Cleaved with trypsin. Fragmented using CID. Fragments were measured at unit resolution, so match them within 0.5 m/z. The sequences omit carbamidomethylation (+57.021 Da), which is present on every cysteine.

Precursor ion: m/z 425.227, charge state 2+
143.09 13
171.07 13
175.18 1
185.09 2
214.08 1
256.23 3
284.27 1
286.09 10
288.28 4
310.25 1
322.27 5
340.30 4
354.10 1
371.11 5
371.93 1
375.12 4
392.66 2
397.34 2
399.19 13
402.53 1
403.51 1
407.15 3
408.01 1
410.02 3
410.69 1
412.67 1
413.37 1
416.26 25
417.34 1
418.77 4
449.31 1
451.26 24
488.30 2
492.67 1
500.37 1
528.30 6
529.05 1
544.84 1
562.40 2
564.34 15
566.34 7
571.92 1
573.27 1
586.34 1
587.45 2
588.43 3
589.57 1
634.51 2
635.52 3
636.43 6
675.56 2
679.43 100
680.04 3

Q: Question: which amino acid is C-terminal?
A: Arginine, i.e. R.

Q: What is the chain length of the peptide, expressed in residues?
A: 7 residues long.

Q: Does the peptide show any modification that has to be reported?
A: No, none.

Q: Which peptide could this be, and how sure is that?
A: GIDIEFR, near certain

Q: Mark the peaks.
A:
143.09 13 a2
171.07 13 b2
175.18 1 ?
185.09 2 ?
214.08 1 ?
256.23 3 ?
284.27 1 ?
286.09 10 b3
288.28 4 ?
310.25 1 ?
322.27 5 y2
340.30 4 y5(2+)
354.10 1 ?
371.11 5 ?
371.93 1 ?
375.12 4 ?
392.66 2 ?
397.34 2 ?
399.19 13 b4
402.53 1 ?
403.51 1 ?
407.15 3 ?
408.01 1 ?
410.02 3 ?
410.69 1 ?
412.67 1 ?
413.37 1 ?
416.26 25 precursor-H2O(2+)
417.34 1 ?
418.77 4 ?
449.31 1 ?
451.26 24 y3
488.30 2 ?
492.67 1 ?
500.37 1 ?
528.30 6 b5
529.05 1 ?
544.84 1 ?
562.40 2 ?
564.34 15 y4
566.34 7 ?
571.92 1 ?
573.27 1 ?
586.34 1 ?
587.45 2 ?
588.43 3 ?
589.57 1 ?
634.51 2 ?
635.52 3 ?
636.43 6 ?
675.56 2 ?
679.43 100 y5
680.04 3 ?